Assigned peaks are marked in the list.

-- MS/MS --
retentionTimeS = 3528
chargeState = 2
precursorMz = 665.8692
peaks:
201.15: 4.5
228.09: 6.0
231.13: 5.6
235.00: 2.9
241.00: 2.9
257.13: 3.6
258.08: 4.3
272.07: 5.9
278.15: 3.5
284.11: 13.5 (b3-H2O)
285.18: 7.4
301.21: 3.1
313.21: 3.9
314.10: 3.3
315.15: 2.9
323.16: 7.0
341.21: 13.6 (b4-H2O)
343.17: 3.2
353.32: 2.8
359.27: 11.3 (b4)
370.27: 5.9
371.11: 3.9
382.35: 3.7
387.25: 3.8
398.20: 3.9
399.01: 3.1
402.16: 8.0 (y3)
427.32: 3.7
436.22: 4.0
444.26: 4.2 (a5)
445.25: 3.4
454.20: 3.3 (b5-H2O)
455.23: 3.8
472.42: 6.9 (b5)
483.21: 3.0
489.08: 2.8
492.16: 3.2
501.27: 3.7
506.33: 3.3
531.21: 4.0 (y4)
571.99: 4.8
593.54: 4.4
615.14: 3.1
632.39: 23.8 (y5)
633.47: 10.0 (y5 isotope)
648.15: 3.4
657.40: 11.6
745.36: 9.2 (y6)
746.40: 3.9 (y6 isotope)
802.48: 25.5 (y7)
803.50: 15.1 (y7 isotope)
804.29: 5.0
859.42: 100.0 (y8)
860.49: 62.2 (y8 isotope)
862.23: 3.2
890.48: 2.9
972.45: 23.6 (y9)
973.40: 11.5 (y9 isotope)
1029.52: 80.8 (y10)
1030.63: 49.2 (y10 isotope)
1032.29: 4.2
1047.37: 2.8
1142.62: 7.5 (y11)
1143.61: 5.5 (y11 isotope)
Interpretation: TSIGLGGITENLR
Reliability: 99%
Mods: none | Formula: C56H99N17O20 | Theoretical neutral mass: 1329.7252 Da | Measured neutral mass: 1329.724 Da | Peptide ends: one end was not made by the enzyme | Order taken from the database: T1-S2, N11-R13

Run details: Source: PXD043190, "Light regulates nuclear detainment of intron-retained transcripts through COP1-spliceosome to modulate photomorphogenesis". Sample origin: Arabidopsis thaliana. Sample conditions: genotype: DCS6 overexpression (YFP tag); treatment: immunoprecipitation bait DCS6 (YFP tag). The protease here was trypsin. Setup: Orbitrap Fusion, HCD. The fragment scans are low resolution (about ±0.5 m/z).